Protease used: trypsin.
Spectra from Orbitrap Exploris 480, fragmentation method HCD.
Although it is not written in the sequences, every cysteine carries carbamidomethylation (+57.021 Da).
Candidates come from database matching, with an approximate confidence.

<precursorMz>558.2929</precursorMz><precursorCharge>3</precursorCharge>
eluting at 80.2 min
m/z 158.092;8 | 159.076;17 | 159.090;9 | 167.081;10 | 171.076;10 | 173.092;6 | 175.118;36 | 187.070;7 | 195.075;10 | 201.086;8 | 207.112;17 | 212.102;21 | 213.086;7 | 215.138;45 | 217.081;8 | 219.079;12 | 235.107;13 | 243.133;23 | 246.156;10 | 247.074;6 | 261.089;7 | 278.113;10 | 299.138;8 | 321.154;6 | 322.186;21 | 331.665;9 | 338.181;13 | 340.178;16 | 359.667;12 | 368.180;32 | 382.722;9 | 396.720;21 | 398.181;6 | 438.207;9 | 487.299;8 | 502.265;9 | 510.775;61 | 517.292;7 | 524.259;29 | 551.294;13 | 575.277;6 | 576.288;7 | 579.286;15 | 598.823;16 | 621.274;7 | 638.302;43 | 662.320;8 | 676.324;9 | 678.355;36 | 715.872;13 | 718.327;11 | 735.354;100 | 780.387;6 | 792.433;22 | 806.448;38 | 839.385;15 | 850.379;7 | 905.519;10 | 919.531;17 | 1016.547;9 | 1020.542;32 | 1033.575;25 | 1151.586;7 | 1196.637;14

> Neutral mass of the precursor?
From (m/z − 1.00728) × 3 we get 1671.857 Da.

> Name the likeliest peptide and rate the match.
IEAYYNLKVQEFR (confidence 99%)

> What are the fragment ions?
215.138 is a2, 806.448 is y6, 678.355 is y5, 175.118 is y1, 1033.575 is y8, 243.133 is b2, 322.186 is y2, 919.531 is y7, 598.823 is y9++, 579.286 is y4, 1196.637 is y9, 715.872 is y11++, 1016.547 is y8-NH3, 158.092 is y1-NH3, 517.292 is y8++, 780.387 is y12++

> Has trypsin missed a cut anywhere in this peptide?
The chain stayed uncut after K8, which makes 1.

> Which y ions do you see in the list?
y1, y2, y4, y5, y6, y7, y8, y9, y11 and y12.

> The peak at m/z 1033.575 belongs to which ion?
m/z 1033.575 is assigned as y8, that is, the last 8 residues (NLKVQEFR), charge 1+.